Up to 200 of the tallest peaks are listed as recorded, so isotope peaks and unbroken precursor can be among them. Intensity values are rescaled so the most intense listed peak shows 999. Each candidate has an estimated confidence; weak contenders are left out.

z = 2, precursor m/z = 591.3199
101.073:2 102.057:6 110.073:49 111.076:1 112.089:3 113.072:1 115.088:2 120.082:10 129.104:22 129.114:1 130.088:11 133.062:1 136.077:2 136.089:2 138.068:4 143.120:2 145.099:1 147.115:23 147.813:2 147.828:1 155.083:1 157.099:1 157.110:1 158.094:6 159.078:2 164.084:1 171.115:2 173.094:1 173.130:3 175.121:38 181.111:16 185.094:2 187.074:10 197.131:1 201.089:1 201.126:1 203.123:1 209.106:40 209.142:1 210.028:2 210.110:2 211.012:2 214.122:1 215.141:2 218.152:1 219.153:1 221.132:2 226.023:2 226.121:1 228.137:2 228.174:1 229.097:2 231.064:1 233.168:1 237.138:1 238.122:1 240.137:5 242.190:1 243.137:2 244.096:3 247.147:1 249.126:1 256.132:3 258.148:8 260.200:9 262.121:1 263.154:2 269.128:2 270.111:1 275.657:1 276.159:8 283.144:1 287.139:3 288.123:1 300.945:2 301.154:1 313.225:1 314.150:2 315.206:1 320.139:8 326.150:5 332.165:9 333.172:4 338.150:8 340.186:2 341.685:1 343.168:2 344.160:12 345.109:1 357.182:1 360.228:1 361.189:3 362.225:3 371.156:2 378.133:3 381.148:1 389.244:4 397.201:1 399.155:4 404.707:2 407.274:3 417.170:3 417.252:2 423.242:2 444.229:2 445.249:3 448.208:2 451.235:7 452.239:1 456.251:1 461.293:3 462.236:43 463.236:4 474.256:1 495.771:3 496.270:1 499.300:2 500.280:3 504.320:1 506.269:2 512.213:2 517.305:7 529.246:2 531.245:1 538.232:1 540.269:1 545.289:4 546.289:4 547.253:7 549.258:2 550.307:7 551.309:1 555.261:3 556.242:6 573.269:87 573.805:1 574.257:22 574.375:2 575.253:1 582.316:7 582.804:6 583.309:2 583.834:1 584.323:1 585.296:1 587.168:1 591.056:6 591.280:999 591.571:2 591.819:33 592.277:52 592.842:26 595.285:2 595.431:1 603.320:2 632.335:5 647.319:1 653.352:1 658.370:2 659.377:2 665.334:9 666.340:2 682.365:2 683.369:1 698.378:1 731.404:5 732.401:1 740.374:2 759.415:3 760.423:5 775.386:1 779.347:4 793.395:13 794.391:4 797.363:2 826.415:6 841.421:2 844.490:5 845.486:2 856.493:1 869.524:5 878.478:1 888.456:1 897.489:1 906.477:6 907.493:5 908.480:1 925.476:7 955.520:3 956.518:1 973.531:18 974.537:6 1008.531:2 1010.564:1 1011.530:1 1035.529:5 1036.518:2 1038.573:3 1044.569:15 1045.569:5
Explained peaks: 147.115 y1, 276.159 y2, 389.244 y3, 517.305 y4, 632.335 y5, 731.404 y6, 844.490 y7, 973.531 y8, 1044.569 y9, 209.106 b2, 338.150 b3, 451.235 b4, 550.307 b5, 275.657 b5^2+, 665.334 b6, 793.395 b7, 397.201 b7^2+, 906.477 b8, 1035.529 b9, 129.104 y1-H2O, 130.088 y1-NH3, 258.148 y2-H2O, 499.300 y4-H2O, 500.280 y4-NH3, 955.520 y8-H2O, 320.139 b3-H2O, 647.319 b6-H2O, 775.386 b7-H2O, 181.111 a2, 423.242 a4, 582.316 parent-H2O^2+, 582.804 parent-NH3^2+, 343.168 int VDQ, 357.182 int DQL, 456.251 int IVDQ, 101.073 imm(Q), 102.057 imm(E), 110.073 imm(H), 111.076 imm(H) iso1, 210.110 b2 iso1, 452.239 b4 iso1, 551.309 b5 iso1, 583.309 parent-NH3^2+ iso1, 666.340 b6 iso1, 732.401 y6 iso1, 845.486 y7 iso1, 956.518 y8-H2O iso1, 974.537 y8 iso1, 1045.569 y9 iso1
Leading candidate: HAEIVDQLEK
Assignment confidence: 99%
Elemental formula: C51H84N14O18 | Error: +13.9 ppm | Cleavages seen: 9 of 9 | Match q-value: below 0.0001 | Residues whose order the peaks leave open: none

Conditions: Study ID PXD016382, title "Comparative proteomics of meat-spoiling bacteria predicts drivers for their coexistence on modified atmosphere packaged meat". Enzyme used for proteolysis: trypsin. Instrument: Q Exactive HF-X (fragmentation by HCD).